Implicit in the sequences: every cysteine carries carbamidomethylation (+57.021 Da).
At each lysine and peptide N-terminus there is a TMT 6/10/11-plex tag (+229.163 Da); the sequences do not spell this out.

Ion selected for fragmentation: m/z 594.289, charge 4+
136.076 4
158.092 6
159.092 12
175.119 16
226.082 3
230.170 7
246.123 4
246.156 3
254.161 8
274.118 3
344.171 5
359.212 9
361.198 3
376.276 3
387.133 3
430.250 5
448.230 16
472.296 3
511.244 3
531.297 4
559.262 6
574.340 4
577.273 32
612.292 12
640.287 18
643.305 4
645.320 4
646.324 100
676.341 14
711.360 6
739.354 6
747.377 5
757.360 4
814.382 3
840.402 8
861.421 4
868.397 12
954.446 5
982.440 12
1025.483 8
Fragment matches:
646.32 b4
577.27 y4
640.29 internal-PRPCE
448.23 y3
175.12 y1
676.34 y5
159.09 imm(W)
359.21 b1
254.16 internal-PR
230.17 cleaved tag
158.09 y1-17
739.35 internal-PRPCEV
559.26 y4-18
344.17 y2-17
430.25 b2
747.38 y6
861.42 y7
643.31 b9^2
246.12 internal-SW-28
531.30 b3
757.36 b11^2
274.12 internal-SW
511.24 internal-PRPC
387.13 internal-PCE
814.38 b12^2
361.20 y2
Best match: EATDPRPCEVENAVESWR
Posterior probability: 99%
Other contenders: -
Molecular formula: C97[13C]4H157N28[15N]O35S | Matched intensity: 78% | Bond coverage: 12 of 17 | Species: Homo sapiens | Measured neutral mass: 2373.127 Da

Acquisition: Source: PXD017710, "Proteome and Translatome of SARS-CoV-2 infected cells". The sample was sourced from Homo sapiens. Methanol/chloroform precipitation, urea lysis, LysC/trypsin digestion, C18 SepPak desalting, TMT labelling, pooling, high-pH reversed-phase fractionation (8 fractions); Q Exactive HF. Sample conditions: run type: fraction series; material: cells; fraction: 1. Proteolytic enzyme: trypsin. Instrument and fragmentation method: Q Exactive HF, HCD.